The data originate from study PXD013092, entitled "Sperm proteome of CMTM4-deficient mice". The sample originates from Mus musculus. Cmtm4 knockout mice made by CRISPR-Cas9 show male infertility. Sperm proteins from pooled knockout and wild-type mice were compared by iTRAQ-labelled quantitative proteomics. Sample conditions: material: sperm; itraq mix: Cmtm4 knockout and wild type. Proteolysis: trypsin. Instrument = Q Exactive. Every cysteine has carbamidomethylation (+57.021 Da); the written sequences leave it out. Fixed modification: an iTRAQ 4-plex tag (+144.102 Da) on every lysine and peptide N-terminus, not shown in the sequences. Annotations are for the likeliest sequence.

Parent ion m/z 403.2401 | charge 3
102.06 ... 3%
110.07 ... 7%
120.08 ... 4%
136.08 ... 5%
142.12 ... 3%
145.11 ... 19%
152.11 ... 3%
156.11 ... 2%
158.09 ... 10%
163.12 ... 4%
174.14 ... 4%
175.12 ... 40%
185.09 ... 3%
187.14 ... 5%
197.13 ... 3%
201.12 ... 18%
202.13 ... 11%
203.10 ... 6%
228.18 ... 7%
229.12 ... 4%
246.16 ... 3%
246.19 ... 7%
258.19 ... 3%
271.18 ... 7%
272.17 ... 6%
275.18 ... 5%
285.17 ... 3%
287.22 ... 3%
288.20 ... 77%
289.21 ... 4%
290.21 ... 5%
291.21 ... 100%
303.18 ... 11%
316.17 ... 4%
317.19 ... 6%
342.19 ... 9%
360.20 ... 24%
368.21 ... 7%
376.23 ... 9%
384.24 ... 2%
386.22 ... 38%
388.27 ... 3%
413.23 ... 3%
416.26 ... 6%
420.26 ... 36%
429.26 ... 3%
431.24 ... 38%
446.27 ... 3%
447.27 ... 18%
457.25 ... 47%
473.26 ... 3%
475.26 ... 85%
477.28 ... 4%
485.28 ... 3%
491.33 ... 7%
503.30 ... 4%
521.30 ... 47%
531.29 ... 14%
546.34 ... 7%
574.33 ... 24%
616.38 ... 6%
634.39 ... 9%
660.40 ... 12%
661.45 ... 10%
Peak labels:
| m/z | ion |
|---|---|
| 291.21 | y1 |
| 420.26 | y2 |
| 521.30 | y3 |
| 634.39 | y4 |
| 202.13 | b1 |
| 303.18 | b2 |
| 475.26 | b4 |
| 574.33 | b5 |
| 503.30 | y3-18 |
| 616.38 | y4-18 |
| 285.17 | b2-18 |
| 386.22 | b3-18 |
| 457.25 | b4-18 |
| 174.14 | a1 |
| 275.18 | a2 |
| 376.23 | a3 |
| 447.27 | a4 |
| 546.34 | a5 |
| 185.09 | internal TT-18 |
| 203.10 | internal TT |
| 102.06 | immonium E |
| 145.11 | whole tag |
Putative peptide: GTTAVLTEK
Confidence in the match: 0.90
Calculated mass: 1206.7063 Da | Precursor error: -6.5 ppm | Intensity explained: 56% | Backbone bonds with an ion: 7 of 8 | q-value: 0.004 | Protein: Proteasome subunit beta type-7 (Psmb7, P70195) | Location: 250-258 | Taxon: Mus musculus | Residues whose order the peaks leave open: T3-A4